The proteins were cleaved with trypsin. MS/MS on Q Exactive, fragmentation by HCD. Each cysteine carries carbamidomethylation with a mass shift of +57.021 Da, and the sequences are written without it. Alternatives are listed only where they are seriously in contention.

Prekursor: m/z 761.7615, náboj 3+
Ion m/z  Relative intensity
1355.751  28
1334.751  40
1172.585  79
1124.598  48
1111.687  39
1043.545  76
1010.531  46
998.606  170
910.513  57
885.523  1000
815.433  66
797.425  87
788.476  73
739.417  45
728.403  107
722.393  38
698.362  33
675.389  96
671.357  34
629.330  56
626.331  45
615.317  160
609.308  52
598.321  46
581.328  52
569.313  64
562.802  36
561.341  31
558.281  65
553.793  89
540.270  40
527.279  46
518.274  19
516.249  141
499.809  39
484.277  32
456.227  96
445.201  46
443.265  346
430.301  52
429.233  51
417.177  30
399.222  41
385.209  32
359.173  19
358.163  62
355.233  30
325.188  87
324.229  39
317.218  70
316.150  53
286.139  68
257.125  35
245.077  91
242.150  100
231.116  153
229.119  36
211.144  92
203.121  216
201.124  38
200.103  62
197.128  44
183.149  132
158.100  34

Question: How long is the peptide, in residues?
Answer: Residue count: 21.

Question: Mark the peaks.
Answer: 183.149 [int. LP-CO], 201.124 [int. LS], 203.121 [a2], 211.144 [int. LP], 229.119 [int. LD], 231.116 [b2], 245.077 [int. DE], 286.139 [int. VDA], 316.150 [int. SLD], 317.218 [y3], 324.229 [int. LLP], 325.188 [int. PLN], 358.163 [int. LDE], 359.173 [int. LNM], 385.209 [int. VVDA], 399.222 [int. DAVL], 429.233 [int. LSLD], 430.301 [y4], 443.265 [y8 2+], 456.227 [int. PLNM], 499.809 [y9 2+], 516.249 [b5], 561.341 [y5], 569.313 [int. PLNMI], 615.317 [b6], 626.331 [int. PLNMIG], 675.389 [y6], 728.403 [b7], 788.476 [y7], 797.425 [b8-H2O], 815.433 [b8], 885.523 [y8], 910.513 [b9-H2O], 998.606 [y9], 1043.545 [b10], 1111.687 [y10], 1172.585 [b11], 1355.751 [y12]

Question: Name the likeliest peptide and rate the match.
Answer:
1) MVVDAVLSLDELLPLNMIGIK | 0.99

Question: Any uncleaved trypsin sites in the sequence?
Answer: It has none.

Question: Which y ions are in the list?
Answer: y3, y4, y5, y6, y7, y8, y9, y10 and y12.

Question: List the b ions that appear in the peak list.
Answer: b2, b5, b6, b7, b8, b10 and b11.

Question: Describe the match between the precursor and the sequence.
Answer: The expected m/z is 761.7616, making the error -0.1 ppm.